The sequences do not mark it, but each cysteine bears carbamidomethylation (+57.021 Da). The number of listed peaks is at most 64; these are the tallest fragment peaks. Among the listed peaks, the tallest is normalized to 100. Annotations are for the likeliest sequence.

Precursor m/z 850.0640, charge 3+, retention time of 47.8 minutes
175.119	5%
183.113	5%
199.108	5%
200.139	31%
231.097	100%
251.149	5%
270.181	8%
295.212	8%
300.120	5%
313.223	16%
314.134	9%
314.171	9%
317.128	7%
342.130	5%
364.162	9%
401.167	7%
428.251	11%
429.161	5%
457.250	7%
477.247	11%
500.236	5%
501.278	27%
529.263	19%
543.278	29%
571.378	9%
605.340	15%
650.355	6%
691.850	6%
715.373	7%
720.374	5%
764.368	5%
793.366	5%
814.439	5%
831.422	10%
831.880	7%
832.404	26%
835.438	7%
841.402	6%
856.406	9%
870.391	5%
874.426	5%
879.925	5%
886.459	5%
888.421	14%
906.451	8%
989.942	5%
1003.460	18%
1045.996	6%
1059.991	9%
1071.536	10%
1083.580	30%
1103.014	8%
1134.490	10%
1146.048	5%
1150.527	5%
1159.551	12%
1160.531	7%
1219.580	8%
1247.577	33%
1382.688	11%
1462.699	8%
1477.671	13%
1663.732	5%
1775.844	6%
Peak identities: y2 +PD = 231.10; y7 = 835.44; y12 = 1477.67; y17 2+ = 1003.46; b2 +AK = 200.14; b3 +I = 313.22; b4 +D = 428.25; b5 +D = 543.28; b8 +PTD = 856.41; b10 +SK = 1071.54; b19 2+ = 1103.01; b20 2+ +I = 1159.55; b2-NH3 = 183.11; b3-H2O = 295.21; DPT internal = 314.13; PED internal = 342.13; PEH internal = 364.16; PTDS internal = 401.17; DDPT internal = 429.16; PEHI internal = 477.25; PTDSK internal = 529.26
Candidates:
- AKIDDPTDSKPEDWDKPEHIPD [90%]
Calculated mass: 2547.1765 Da | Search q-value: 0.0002 | Protein: Calreticulin (CALR, P27797) | Protein positions: 223-244 | Organism: Homo sapiens | Measured neutral mass: 2547.170 Da | Specificity: one end was not made by the enzyme | Order not shown by the fragments: A1-K2, P6-D8, S9-K10, P11-D15, K16-H19, P21-D22

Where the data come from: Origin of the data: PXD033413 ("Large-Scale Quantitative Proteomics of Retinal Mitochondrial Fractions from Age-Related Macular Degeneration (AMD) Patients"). Organism: Homo sapiens. Sample details: material: retinal pigment epithelium, organelle-enriched fraction; clinical group: early AMD (Minnesota Grading System stage 2). The proteins were cleaved with trypsin. Instrument of acquisition: Orbitrap Fusion Lumos.